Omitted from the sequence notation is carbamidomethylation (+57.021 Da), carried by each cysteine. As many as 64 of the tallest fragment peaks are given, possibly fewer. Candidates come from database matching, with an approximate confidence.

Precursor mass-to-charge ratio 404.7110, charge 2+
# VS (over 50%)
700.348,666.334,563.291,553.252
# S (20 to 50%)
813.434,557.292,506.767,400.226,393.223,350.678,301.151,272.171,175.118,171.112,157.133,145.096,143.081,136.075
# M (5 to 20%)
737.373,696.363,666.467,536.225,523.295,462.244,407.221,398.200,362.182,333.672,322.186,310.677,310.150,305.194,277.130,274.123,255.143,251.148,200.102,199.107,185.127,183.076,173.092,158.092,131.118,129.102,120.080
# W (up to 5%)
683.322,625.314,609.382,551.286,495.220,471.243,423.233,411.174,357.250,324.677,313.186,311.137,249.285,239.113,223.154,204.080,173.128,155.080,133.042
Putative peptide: AALCAFR
How sure: secure, 99%
Other contenders: none in contention
Mass error: +1.6 ppm
Share of listed intensity explained: 33%
Bonds covered: 6 of 6
From protein: AP-1 complex subunit gamma (apg-1, Q8WQB3)
Position in protein: 179-185
Peak assignments: 120.080 = imm(F), 133.042 = imm(C(cam)), 143.081 = b2+, 158.092 = y1-NH3+, 175.118 = y1+, 277.130 = y4++, 322.186 = y2+, 333.672 = y5++, 393.223 = y3+, 536.225 = y4-NH3+, 553.252 = y4+, 666.334 = y5+, 737.373 = y6+

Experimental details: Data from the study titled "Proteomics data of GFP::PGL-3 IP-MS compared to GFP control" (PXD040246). The sample analysed here came from Caenorhabditis elegans. Conditions of this sample: material: embryos; treatment: heat stress (26 °C); extract: GFP-Trap immunoprecipitation. The proteins were cleaved with trypsin. Fragmentation: HCD; instrument: Orbitrap Exploris 480.